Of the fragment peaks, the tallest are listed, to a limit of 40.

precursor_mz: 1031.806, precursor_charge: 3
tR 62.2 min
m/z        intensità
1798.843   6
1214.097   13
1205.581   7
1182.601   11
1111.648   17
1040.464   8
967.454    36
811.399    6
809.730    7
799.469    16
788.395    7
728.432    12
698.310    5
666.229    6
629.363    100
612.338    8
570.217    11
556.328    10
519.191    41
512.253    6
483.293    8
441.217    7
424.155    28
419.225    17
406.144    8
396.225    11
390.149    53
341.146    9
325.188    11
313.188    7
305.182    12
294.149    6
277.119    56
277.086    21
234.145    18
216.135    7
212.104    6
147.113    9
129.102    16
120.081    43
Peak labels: 120.081 -> imm. F | 129.102 -> y1-H2O | 147.113 -> y1 | 212.104 -> internal-PN | 216.135 -> y2-H2O | 234.145 -> y2 | 277.086 -> internal-M(ox)E | 277.119 -> internal-FE | 305.182 -> y3 | 313.188 -> internal-PSK | 325.188 -> internal-PLN | 341.146 -> internal-PNE | 396.225 -> internal-PLNA | 419.225 -> y4 | 483.293 -> internal-PSKAV | 556.328 -> y11²⁺ | 570.217 -> internal-PNEND | 612.338 -> y6-NH3 | 629.363 -> y6 | 698.310 -> internal-PNENDK | 728.432 -> y7 | 799.469 -> y8 | 1111.648 -> y11 | 1205.581 -> y22-NH3²⁺ | 1214.097 -> y22²⁺
Peptide matches:
1) C(cam)VFEMPNENDKLNDM(ox)EPSKAVPLNASK 70%
2) C(cam)VFEM(ox)PNENDKLNDMEPSKAVPLNASK 15%
Species: Homo sapiens | Measured neutral mass: 3092.396 Da

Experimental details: The sample was prepared from Homo sapiens. Digestion of the proteins employed trypsin. Spectra were acquired by HCD fragmentation.